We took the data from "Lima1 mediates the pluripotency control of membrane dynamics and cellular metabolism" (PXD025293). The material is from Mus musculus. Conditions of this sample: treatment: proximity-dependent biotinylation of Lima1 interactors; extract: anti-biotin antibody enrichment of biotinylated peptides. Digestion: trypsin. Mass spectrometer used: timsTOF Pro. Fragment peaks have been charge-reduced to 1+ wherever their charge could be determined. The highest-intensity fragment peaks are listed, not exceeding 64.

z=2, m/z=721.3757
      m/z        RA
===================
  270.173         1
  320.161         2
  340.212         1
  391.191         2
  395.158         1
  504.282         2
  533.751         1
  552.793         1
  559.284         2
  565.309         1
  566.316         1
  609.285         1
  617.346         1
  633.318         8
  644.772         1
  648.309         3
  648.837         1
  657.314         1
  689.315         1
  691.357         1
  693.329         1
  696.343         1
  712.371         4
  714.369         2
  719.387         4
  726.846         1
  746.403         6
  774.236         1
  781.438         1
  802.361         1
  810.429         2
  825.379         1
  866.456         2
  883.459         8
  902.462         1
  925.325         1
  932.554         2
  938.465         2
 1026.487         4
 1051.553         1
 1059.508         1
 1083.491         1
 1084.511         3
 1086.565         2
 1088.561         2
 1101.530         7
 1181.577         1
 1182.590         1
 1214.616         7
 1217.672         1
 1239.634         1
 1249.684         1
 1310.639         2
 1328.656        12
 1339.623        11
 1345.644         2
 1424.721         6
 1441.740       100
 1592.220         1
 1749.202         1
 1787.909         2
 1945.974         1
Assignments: y3 (391.191); y4 (504.282); b4 (559.284); y5 (633.318); b5 (696.343); prec-H2O^2 (712.371); y6 (746.403); y7 (883.459); b7 (938.465); b8 (1051.553); y8-NH3 (1084.511); y8 (1101.530); y9 (1214.616); y10-H2O (1310.639); y10 (1328.656); prec (1441.740)
Matches:
* INLW[Dioxidation]HLEITDR [probable, 90%]
Mods: dioxidation on W4
Theoretical neutral mass: 1440.7361 Da
Intensity explained: 66%
Bonds covered: 8 of 10
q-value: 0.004
Order not fixed by the main ion series: T9-R11